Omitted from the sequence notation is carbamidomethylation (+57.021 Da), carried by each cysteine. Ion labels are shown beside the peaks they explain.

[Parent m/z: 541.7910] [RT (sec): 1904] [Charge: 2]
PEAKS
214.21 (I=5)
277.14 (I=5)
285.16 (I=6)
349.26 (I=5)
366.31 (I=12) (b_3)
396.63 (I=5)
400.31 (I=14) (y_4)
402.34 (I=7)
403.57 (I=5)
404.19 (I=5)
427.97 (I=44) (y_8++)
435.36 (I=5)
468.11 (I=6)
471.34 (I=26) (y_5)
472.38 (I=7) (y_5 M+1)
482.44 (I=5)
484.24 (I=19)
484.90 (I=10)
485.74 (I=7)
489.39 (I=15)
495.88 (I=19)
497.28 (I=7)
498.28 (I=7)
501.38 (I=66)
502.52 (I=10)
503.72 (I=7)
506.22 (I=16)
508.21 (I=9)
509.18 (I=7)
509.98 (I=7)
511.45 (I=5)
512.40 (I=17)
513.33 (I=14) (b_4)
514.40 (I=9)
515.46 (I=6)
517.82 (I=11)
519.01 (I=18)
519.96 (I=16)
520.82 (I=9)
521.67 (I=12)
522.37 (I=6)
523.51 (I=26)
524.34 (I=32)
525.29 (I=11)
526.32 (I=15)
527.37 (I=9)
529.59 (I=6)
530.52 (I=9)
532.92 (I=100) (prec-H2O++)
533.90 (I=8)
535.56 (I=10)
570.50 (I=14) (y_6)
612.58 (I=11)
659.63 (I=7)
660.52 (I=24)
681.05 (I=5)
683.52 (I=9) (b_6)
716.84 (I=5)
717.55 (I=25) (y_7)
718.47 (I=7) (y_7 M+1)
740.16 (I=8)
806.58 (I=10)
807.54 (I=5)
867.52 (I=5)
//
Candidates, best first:
1) DIHFVAGAPR: 0.99
PTMs: none
Precursor error: +0.5 ppm
Intensity explained: 32%
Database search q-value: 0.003
Measured neutral mass: 1081.567 Da
Stretches of unproven order: D1-I2, G7-R10

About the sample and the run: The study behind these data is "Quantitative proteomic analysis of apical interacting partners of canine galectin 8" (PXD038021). The sample originates from Canis lupus familiaris. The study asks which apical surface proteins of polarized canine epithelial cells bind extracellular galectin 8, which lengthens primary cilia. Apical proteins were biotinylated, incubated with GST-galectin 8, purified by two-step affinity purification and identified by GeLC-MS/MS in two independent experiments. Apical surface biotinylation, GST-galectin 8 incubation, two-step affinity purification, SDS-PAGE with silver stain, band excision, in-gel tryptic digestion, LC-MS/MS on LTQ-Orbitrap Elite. The sample: treatment: GST-galectin 8 pull-down; extract: apical biotinylation and two-step affinity purification. Proteolysis: trypsin. The measurements used LTQ Orbitrap Elite as the mass spectrometer and CID for fragmentation. Low-resolution MS/MS; allow 0.5 m/z on fragment masses.